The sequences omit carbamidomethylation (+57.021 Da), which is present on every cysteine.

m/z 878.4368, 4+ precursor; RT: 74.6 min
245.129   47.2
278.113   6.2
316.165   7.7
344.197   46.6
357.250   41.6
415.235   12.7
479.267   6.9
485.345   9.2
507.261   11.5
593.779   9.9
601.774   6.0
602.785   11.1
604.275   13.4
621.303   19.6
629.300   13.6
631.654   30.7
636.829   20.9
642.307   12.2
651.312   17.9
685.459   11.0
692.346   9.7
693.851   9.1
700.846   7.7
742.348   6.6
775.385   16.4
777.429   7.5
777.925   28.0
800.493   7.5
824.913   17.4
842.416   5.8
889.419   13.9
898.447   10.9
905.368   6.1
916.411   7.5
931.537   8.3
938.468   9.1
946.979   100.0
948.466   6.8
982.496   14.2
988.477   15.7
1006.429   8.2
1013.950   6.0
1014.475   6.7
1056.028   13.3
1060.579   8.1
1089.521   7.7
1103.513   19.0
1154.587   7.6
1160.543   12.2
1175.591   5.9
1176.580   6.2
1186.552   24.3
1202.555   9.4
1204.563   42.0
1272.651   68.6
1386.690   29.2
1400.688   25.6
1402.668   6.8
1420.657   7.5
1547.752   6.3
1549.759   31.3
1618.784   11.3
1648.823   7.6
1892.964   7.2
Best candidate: VVEGYGHFVDTPVFAPFVYNPDEMDSLKPIK
ID confidence: almost certain, 99%
Calculated monoisotopic mass: 3509.7217 Da; Cleavages seen: 21 of 30; Species: Psylliodes chrysocephalus; Neutral mass: 3509.718 Da; Residues the ladder does not order: V1-H7, S26-L27, P29-K31
Marked peaks:
357.250  y3
485.345  y4
685.459  y6
800.493  y7
931.537  y8
1060.579  y9
1175.591  y10
1272.651  y11
636.829  y11^2
1386.690  y12
693.851  y12^2
1549.759  y13
775.385  y13^2
1648.823  y14
824.913  y14^2
898.447  y15^2
1892.964  y16
946.979  y16^2
631.654  y16^3
982.496  y17^2
1056.028  y18^2
742.348  b7
889.419  b8
988.477  b9
1103.513  b10
1204.563  b11
602.785  b11^2
651.312  b12^2
1400.688  b13
700.846  b13^2
1547.752  b14
1618.784  b15
938.468  y16-NH3^2
1186.552  b11-H2O
593.779  b11-H2O^2
642.307  b12-H2O^2
245.129  int PF
278.113  int YN
316.165  int FAP
344.197  int PVF
415.235  int PVFA
507.261  int PFVY
621.303  int PFVYN

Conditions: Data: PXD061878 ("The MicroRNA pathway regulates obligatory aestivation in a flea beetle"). The sample was obtained from Psylliodes chrysocephalus. Sample details: material: whole body, adult females (pool of 4). Digestion of the proteins employed trypsin. Instrument and fragmentation method: Q Exactive, HCD.